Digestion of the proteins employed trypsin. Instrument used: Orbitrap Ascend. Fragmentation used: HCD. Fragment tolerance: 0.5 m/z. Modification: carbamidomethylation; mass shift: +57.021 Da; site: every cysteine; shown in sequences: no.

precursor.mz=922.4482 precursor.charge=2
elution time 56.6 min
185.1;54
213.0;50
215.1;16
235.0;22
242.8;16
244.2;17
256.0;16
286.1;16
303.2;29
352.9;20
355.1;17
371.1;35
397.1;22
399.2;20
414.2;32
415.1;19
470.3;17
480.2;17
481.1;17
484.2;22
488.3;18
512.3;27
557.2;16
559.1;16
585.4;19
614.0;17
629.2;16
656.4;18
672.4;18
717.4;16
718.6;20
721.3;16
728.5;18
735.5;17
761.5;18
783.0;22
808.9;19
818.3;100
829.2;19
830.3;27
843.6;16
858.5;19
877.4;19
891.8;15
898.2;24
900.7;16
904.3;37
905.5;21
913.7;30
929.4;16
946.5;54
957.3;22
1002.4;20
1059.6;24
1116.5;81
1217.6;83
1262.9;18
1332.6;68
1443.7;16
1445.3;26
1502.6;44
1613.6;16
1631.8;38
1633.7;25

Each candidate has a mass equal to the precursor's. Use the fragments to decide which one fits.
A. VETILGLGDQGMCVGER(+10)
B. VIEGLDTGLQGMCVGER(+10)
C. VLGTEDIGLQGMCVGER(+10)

Answer: B
Count the b and y ions that match: 8 for A, 19 for B and 14 for C.

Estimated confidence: firm
Assignments:
185.1: y1 or a2
213.0: b2
371.1: y3
399.2: b4
470.3: y4
484.2: a5
512.3: b5
728.5: b7
761.5: y6
818.3: y7
913.7: prec-H2O++
929.4: y8-NH3
946.5: y8
1059.6: y9
1116.5: y10
1217.6: y11
1332.6: y12
1502.6: y14
1631.8: y15